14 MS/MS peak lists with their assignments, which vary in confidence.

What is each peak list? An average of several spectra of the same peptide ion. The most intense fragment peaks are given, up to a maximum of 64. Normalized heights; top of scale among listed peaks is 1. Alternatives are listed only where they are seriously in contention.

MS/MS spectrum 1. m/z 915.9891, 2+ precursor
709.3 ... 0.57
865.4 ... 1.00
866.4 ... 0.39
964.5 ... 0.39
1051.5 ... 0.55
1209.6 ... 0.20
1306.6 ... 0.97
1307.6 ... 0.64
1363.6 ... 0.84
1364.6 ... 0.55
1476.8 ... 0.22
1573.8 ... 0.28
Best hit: ASVPLGPGTSVGVGNYVTR (confidence 99%)
Theoretical neutral mass: 1829.9636 Da; Cleavages seen: 9 of 18
Annotated peaks: 865.4 -> y8, 1306.6 -> y13, 1363.6 -> y14, 1307.6 -> y13 13C, 709.3 -> y6, 1364.6 -> y14 13C, 1051.5 -> y10, 866.4 -> y8 13C, 964.5 -> y9, 1573.8 -> y16, 1476.8 -> y15, 1209.6 -> y12

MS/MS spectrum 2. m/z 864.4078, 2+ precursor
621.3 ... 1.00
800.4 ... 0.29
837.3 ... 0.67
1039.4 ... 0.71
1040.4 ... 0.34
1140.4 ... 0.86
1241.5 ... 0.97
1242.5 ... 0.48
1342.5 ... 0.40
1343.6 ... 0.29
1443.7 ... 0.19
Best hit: AVNTTTTSDSEPYSVR (confidence 90%)
Theoretical neutral mass: 1726.8010 Da; Cleavages seen: 7 of 15
Annotated peaks: 621.3 -> y5, 1241.5 -> y11, 1140.4 -> y10, 1039.4 -> y9, 837.3 -> y7, 1242.5 -> y11 13C, 1342.5 -> y12, 1040.4 -> y9 13C, 1343.6 -> y12 13C, 1443.7 -> y13

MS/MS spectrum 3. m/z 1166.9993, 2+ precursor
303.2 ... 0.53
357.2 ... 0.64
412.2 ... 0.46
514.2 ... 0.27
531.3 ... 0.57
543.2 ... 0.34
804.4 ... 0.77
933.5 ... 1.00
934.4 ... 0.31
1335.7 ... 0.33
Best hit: DANEIPSASNGDNDEWSEVQR (confidence 90%)
Theoretical neutral mass: 2331.9840 Da; Cleavages seen: 5 of 20
Annotated peaks: 933.5 -> y7, 804.4 -> y6, 531.3 -> y4, 303.2 -> y2, 412.2 -> b4-18, 543.2 -> b5, 934.4 -> y7 13C, 514.2 -> y4-17

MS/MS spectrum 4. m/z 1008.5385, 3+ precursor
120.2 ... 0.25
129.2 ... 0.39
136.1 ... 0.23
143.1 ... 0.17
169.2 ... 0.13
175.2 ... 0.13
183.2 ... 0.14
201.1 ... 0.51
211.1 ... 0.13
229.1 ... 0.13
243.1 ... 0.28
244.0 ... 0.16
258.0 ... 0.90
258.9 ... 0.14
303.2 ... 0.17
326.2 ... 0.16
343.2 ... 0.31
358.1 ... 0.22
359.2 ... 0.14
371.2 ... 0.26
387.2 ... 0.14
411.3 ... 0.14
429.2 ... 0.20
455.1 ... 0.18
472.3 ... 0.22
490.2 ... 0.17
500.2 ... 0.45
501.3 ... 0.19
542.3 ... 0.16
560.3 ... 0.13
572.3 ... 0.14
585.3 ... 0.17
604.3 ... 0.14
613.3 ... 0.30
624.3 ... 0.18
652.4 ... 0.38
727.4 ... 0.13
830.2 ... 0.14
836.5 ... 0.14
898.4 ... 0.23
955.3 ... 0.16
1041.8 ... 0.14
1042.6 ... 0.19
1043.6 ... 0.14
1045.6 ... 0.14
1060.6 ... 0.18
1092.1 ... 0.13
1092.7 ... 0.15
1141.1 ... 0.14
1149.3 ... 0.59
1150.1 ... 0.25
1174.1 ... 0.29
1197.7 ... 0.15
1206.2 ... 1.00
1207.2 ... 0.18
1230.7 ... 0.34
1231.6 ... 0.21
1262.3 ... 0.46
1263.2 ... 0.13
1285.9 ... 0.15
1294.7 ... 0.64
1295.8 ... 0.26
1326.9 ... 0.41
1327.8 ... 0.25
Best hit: AADIEILN[+0.9840]TFQLLSAKPVVYLVNM[+15.9949]SEK (confidence 70%) or AADIEILNTFQ[+0.9840]LLSAKPVVYLVNM[+15.9949]SEK (confidence 20%)
Positional isomers that this scan does not fully resolve.
Annotated peaks (best match): 1206.2 -> y21^2, 258.0 -> b3, 1294.7 -> y11, 1149.3 -> y20^2, 500.2 -> b5, 1326.9 -> y23^2, 129.2 -> y1-18, 343.2 -> a4, 613.3 -> b6, 371.2 -> b4, 1295.8 -> y11 13C, 120.2 -> immonium F, 136.1 -> immonium Y, 501.3 -> b5 13C, 624.3 -> y5, 143.1 -> b2, 585.3 -> a6, 1041.8 -> y18^2, 1092.1 -> y19^2

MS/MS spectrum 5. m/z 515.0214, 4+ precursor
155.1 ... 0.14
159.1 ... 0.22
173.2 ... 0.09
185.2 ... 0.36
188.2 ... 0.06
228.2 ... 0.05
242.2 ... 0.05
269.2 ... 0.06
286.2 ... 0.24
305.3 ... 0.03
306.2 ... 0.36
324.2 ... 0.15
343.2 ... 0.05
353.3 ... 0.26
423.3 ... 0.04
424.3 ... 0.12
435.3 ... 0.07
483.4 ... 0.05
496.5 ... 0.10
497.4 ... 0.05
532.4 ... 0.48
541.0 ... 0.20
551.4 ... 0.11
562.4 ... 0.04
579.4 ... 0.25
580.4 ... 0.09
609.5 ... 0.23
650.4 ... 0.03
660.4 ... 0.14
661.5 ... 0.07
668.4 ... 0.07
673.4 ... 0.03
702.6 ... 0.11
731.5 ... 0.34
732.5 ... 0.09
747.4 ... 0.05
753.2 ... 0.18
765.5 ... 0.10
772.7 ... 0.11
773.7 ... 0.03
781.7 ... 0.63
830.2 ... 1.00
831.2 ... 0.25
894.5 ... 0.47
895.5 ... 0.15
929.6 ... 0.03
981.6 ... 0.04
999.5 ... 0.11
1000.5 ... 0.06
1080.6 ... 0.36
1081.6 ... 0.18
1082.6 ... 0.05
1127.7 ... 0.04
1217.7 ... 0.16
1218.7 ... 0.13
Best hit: ALTIPGTSVHWYAKPEMR (confidence 99%)
Theoretical neutral mass: 2056.0564 Da; Cleavages seen: 14 of 17
Annotated peaks: 830.2 -> y14^2, 781.7 -> y13^2, 532.4 -> y4, 894.5 -> y7, 306.2 -> y2, 185.2 -> b2, 1080.6 -> y8, 731.5 -> y6, 286.2 -> b3, 609.5 -> y9^2, 159.1 -> immonium W, 541.0 -> y8^2, 1081.6 -> y8 13C, 753.2 -> y12^2, 1217.7 -> y9, 895.5 -> y7 13C, 660.4 -> y5, 1218.7 -> y9 13C, 772.7 -> y13-18^2, 702.6 -> y11^2, 496.5 -> b5, 732.5 -> y6 13C, 661.5 -> y5 13C, 435.3 -> y3

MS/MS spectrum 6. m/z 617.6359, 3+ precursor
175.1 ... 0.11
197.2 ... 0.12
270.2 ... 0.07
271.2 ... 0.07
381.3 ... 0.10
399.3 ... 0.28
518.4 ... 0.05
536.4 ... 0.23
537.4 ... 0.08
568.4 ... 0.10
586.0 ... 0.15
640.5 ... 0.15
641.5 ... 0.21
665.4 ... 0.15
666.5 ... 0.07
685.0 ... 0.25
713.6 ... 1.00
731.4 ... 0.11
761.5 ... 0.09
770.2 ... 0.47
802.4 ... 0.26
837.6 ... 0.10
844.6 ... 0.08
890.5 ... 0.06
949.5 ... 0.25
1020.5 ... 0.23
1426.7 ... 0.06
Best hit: AVAALGSGGFAFHEHHDK (confidence 99%)
Theoretical neutral mass: 1849.8860 Da; Cleavages seen: 11 of 17
Annotated peaks: 713.6 -> y13^2, 770.2 -> y14^2, 399.3 -> y3, 802.4 -> y6, 949.5 -> y7, 685.0 -> y12^2, 536.4 -> y4, 1020.5 -> y8, 641.5 -> y11^2, 665.4 -> y5, 381.3 -> y3-18, 537.4 -> y4 13C, 890.5 -> y17^2, 518.4 -> y4-18

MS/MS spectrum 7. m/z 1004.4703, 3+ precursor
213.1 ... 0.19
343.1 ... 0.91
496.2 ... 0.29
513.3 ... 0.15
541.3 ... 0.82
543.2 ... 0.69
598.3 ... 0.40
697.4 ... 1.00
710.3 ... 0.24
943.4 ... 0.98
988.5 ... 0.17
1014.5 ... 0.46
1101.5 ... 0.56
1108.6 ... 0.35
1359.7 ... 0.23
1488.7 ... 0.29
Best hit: AAVAEVVGVPDAEESVEEESAAEAEAEAPR (confidence 90%)
Theoretical neutral mass: 3010.3891 Da; Cleavages seen: 10 of 29
Annotated peaks: 697.4 -> b8, 943.4 -> y9, 343.1 -> y3, 541.3 -> b6, 543.2 -> y5, 1101.5 -> y11, 1014.5 -> y10, 1108.6 -> y21^2, 1488.7 -> y14, 1359.7 -> y13, 513.3 -> a6

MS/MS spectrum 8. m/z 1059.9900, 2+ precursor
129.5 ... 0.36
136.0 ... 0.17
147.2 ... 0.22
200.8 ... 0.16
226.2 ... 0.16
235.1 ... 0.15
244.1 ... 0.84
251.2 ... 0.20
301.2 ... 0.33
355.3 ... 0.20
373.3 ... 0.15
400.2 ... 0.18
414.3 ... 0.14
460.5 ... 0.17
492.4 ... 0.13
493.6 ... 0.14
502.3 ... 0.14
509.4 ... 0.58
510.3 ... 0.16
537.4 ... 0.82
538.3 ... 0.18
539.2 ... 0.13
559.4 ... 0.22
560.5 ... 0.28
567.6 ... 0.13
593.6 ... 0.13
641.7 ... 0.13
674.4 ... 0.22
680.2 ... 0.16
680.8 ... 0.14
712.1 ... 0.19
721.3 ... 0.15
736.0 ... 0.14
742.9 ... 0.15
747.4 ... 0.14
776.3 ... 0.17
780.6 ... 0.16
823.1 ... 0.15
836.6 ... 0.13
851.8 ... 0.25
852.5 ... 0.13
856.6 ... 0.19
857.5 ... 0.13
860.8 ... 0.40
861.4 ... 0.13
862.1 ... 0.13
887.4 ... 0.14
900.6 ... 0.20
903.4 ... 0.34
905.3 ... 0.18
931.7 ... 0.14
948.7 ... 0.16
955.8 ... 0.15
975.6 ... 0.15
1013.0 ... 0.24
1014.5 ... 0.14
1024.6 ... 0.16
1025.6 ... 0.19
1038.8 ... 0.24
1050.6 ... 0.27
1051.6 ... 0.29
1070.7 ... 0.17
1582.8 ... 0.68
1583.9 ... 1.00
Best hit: ANDVHPSNTNTFFDVSEPK (confidence 99%)
Theoretical neutral mass: 2117.9654 Da; Cleavages seen: 11 of 18
Annotated peaks: 244.1 -> y2, 537.4 -> b5, 1582.8 -> y14, 509.4 -> a5, 860.8 -> y15^2, 301.2 -> b3, 1050.6 -> b10, 559.4 -> y5, 147.2 -> y1, 674.4 -> y6, 355.3 -> y3-18, 538.3 -> b5 13C, 400.2 -> b4, 1024.6 -> y18^2, 226.2 -> y2-18, 373.3 -> y3, 721.3 -> b7

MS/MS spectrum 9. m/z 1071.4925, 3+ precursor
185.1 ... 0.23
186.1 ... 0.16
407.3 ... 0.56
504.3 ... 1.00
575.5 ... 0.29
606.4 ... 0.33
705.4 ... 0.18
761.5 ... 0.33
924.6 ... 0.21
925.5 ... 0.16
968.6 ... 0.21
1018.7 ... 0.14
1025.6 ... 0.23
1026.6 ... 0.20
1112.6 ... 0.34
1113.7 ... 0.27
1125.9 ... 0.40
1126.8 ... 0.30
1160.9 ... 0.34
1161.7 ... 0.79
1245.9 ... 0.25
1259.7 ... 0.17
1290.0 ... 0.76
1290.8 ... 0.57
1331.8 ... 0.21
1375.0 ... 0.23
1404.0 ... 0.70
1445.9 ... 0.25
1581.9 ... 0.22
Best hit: C[+57.0215]FVGGLAWATDDHSLHN[+0.9840]AFSTYGEVLESK (confidence 90%)
Theoretical neutral mass: 3211.4557 Da; Cleavages seen: 13 of 28
Annotated peaks: 1161.7 -> y21^2, 1290.0 -> y23^2, 1404.0 -> y26^2, 407.3 -> b3, 1125.9 -> y20^2, 1112.6 -> y10, 606.4 -> a6, 761.5 -> y7, 575.5 -> y5, 1113.7 -> y10 13C, 1445.9 -> y13, 1025.6 -> y9, 1375.0 -> y25^2, 968.6 -> b18-18^2, 924.6 -> y8, 705.4 -> b7, 1259.7 -> y11, 925.5 -> y8 13C

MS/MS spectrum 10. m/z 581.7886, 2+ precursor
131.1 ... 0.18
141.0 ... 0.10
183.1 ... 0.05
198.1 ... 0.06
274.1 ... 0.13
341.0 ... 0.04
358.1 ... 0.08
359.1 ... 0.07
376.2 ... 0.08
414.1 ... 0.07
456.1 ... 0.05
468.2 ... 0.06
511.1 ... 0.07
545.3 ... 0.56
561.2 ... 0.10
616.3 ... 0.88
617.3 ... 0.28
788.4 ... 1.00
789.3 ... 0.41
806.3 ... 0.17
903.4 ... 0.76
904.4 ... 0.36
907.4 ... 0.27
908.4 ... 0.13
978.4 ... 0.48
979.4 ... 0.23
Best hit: ASTDGDAAVTVR (confidence 90%)
Theoretical neutral mass: 1161.5626 Da; Cleavages seen: 5 of 11
Annotated peaks: 788.4 -> y8, 616.3 -> y6, 903.4 -> y9, 545.3 -> y5, 789.3 -> y8 13C, 904.4 -> y9 13C, 617.3 -> y6 13C, 131.1 -> a2, 274.1 -> y2, 141.0 -> b2-18, 414.1 -> b5-18, 456.1 -> y4-18

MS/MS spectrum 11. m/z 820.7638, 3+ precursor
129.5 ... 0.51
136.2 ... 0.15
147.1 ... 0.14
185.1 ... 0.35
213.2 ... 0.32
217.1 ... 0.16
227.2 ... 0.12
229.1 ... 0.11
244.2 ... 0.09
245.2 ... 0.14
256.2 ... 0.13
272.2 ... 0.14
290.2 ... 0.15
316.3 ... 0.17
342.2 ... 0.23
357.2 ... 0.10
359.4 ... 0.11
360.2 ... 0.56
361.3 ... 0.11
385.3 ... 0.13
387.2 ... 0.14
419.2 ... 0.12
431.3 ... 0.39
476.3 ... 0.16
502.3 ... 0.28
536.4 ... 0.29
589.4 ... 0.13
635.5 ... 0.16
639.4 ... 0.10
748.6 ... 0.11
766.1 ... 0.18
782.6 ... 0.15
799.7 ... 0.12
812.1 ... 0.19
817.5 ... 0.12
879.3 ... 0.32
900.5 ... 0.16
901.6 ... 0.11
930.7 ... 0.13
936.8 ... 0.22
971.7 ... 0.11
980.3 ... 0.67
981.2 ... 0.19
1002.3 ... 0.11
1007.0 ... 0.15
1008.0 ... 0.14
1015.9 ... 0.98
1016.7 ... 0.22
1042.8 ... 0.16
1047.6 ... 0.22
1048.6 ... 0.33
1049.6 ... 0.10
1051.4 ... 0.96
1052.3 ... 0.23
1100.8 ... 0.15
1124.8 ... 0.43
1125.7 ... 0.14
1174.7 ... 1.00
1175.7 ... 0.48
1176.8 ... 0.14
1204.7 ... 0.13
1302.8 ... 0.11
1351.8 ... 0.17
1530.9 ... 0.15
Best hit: DPFAASDLINNKPEEALVGGFKK (confidence 99%)
Theoretical neutral mass: 2459.2696 Da; Cleavages seen: 15 of 22
Annotated peaks: 1174.7 -> y11, 1015.9 -> y19^2, 1051.4 -> y20^2, 980.3 -> y18^2, 360.2 -> b3, 1175.7 -> y11 13C, 1124.8 -> y21^2, 431.3 -> b4, 185.1 -> a2, 213.2 -> b2, 879.3 -> y16^2, 536.4 -> y5, 502.3 -> b5, 342.2 -> b3-18, 936.8 -> y17^2, 766.1 -> y14^2, 635.5 -> y6, 1530.9 -> y14, 782.6 -> y22^3, 147.1 -> y1, 930.7 -> y9-18 or b9, 589.4 -> b6, 817.5 -> b8, 748.6 -> y7, 1302.8 -> y12, 361.3 -> b3 13C

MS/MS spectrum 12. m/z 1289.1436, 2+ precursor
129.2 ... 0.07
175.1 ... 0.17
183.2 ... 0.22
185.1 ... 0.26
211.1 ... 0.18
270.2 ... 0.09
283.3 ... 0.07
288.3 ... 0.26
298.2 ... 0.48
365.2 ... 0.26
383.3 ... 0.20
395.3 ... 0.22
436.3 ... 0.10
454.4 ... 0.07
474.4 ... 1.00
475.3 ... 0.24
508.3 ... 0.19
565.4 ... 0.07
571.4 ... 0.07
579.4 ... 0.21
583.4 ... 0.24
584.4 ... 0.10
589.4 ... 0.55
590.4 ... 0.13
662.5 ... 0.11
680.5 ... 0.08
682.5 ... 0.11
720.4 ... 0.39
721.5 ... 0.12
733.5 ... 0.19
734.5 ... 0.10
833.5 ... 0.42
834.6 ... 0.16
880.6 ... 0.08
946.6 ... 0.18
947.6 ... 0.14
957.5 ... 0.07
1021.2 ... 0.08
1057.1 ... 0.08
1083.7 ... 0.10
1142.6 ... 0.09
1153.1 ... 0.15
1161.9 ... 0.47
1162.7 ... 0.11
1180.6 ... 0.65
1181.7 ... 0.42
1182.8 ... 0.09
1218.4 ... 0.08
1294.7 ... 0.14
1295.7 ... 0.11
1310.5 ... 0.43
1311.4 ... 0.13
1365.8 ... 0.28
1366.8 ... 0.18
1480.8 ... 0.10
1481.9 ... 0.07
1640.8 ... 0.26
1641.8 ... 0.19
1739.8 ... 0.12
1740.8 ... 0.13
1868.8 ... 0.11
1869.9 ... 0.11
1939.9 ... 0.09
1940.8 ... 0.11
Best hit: AALPLATAEVC[+57.0215]DANPHLIMN[+0.9840]GELR (confidence 99%)
Theoretical neutral mass: 2576.2727 Da; Cleavages seen: 19 of 23
Annotated peaks: 474.4 -> y4, 1180.6 -> y10, 589.4 -> y5, 1161.9 -> y21^2, 833.5 -> y7, 1181.7 -> y10 13C, 720.4 -> y6, 1365.8 -> y12, 288.3 -> y2, 1640.8 -> y14, 475.3 -> y4 13C, 1641.8 -> y14 13C, 946.6 -> y8, 1366.8 -> y12 13C, 175.1 -> y1, 834.6 -> y7 13C, 1294.7 -> y11, 947.6 -> y8 13C, 590.4 -> y5 13C, 1740.8 -> y15 13C, 1739.8 -> y15, 721.5 -> y6 13C, 1295.7 -> y11 13C, 1868.8 -> y16, 1869.9 -> y16 13C, 1940.8 -> y17 13C, 1480.8 -> y13, 1083.7 -> y9, 1939.9 -> y17, 270.2 -> y2-18, 1218.4 -> y22^2, 1021.2 -> y18^2, 571.4 -> y5-18, 1481.9 -> y13 13C

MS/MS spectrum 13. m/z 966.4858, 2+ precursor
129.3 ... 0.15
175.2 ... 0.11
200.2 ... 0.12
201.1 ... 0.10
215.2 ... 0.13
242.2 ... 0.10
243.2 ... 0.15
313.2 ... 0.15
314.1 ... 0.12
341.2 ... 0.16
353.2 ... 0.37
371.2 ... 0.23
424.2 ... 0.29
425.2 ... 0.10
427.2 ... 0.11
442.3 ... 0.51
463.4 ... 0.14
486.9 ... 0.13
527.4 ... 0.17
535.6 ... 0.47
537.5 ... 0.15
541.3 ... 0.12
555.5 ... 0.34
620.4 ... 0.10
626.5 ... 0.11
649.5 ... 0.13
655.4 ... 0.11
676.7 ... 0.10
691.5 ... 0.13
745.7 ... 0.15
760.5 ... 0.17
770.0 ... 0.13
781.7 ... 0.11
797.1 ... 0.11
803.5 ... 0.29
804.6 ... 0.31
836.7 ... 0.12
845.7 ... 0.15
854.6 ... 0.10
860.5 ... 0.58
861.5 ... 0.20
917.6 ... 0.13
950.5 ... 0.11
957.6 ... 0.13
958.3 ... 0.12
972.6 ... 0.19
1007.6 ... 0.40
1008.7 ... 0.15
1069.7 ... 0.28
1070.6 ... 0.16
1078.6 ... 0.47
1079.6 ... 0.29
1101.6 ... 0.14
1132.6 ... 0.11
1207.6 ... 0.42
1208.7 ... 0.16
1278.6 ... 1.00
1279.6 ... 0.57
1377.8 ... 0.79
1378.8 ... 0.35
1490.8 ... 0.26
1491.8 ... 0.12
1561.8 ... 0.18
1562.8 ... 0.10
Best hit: ELQALVAEAFGPGGEC[+57.0215]RK (confidence 99%)
Theoretical neutral mass: 1930.9571 Da; Cleavages seen: 12 of 17
Annotated peaks: 1278.6 -> y12, 1377.8 -> y13, 860.5 -> y8, 1279.6 -> y12 13C, 442.3 -> b4, 1078.6 -> y10, 1207.6 -> y11, 1007.6 -> y9, 353.2 -> b3-18, 1378.8 -> y13 13C, 555.5 -> b5, 424.2 -> b4-18, 803.5 -> y7, 1079.6 -> y10 13C, 1490.8 -> y14, 371.2 -> b3, 861.5 -> y8 13C, 1561.8 -> y15, 527.4 -> a5, 129.3 -> y1-18, 845.7 -> y16^2, 537.5 -> b5-18, 243.2 -> b2, 1008.7 -> y9 13C, 463.4 -> y3, 1101.6 -> a11, 957.6 -> parent-18^2, 215.2 -> a2, 649.5 -> y5, 1491.8 -> y14 13C, 626.5 -> a6, 781.7 -> y15^2, 425.2 -> b4-18 13C, 1562.8 -> y15 13C, 854.6 -> b8

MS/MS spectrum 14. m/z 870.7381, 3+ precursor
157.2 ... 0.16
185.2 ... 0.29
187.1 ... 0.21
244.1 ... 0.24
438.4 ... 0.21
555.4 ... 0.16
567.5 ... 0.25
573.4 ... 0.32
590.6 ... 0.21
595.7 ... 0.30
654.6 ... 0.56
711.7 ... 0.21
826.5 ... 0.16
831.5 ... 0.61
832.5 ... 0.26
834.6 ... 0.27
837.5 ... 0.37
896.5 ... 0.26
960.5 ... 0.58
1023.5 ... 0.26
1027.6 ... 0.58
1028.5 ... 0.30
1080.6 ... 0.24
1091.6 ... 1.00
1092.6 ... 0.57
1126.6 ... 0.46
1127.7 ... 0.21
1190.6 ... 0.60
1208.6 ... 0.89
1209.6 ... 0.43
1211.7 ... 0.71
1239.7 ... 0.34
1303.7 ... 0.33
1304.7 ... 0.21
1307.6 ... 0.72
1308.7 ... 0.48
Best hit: DRDGFVM[+15.9949]GEGAGVLVMESLEHAM[+15.9949]K (confidence 90%)
Theoretical neutral mass: 2609.1924 Da; Cleavages seen: 9 of 23
Annotated peaks: 1091.6 -> y9, 1208.6 -> b12, 1307.6 -> b13, 831.5 -> y7, 1190.6 -> y10, 960.5 -> y8, 1092.6 -> y9 13C, 654.6 -> b13^2, 1308.7 -> b13 13C, 1209.6 -> b12 13C, 837.5 -> b7, 1303.7 -> y11, 573.4 -> y16^3 or b5-18, 595.7 -> b12-18^2 or y10^2, 185.2 -> b3-18^2, 832.5 -> y7 13C, 1023.5 -> b9, 1080.6 -> b10, 244.1 -> a2, 1304.7 -> y11 13C

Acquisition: Taxonomy: Zea mays. Ions fragmented via HCD. Low-resolution MS/MS; allow 0.5 m/z on fragment masses.